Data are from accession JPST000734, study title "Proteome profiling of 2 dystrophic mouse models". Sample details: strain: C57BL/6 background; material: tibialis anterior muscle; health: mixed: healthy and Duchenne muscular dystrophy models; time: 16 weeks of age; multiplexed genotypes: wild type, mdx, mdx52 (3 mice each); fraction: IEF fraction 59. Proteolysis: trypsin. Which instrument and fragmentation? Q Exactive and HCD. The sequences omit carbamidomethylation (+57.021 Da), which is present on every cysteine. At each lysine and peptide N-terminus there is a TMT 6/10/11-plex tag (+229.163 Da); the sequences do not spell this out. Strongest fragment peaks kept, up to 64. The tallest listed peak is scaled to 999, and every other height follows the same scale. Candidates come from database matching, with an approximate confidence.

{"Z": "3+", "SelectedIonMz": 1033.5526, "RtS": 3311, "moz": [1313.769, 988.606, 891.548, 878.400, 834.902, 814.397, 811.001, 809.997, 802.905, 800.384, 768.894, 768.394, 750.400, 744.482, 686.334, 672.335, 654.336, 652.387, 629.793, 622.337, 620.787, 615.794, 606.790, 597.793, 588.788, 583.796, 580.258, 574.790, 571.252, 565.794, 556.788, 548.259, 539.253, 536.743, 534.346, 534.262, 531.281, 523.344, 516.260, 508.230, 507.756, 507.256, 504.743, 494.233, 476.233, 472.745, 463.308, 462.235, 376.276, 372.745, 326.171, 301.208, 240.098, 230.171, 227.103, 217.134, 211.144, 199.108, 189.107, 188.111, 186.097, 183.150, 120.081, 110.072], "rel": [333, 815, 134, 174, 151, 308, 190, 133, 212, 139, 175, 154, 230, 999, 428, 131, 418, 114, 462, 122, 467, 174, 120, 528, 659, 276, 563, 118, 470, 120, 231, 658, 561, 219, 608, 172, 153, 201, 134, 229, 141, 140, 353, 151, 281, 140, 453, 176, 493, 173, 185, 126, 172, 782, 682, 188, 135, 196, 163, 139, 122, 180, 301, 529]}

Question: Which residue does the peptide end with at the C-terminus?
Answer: Lysine (K)

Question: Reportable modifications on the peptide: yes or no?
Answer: Yes. Modification entry: oxidation on M2 and oxidation on M3.

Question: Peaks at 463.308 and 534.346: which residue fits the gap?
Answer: They sit 71.038 apart, and that matches alanine (A) (residue mass 71.037).

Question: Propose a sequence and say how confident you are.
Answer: AM[Oxidation]M[Oxidation]PGEHGSVLIDSVPEVPFPLASK - firm

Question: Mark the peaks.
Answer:
mz,ion
744.482,y5
988.606,y7
230.171,intact tag
227.103,PE internal
534.346,y3
580.258,b9(2+)
110.072,Imm-H
376.276,y1
571.252,b9-H2O(2+)
620.787,b10-H2O(2+)
629.793,b10(2+)
463.308,y2
686.334,b11(2+)
1313.769,y10
814.397,b6-CH4SO
120.081,Imm-F
508.230,b7(2+)
536.743,b8(2+)
199.108,PE-CO internal
326.171,VPE internal
183.150,PL-CO internal
878.400,b6
372.745,y5(2+)
531.281,b3-CH4SO
834.902,b14-H2O(2+)
800.384,b13(2+)
211.144,PL internal
891.548,y6
301.208,b1

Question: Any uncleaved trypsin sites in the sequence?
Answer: Count: 0.

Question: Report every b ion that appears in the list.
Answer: b1, b6, b7, b8, b9, b10, b11 and b13.

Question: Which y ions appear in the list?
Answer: y1, y2, y3, y5, y6, y7 and y10.

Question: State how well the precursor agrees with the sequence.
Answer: With a calculated m/z of 1033.5484, the error comes to +4.1 ppm.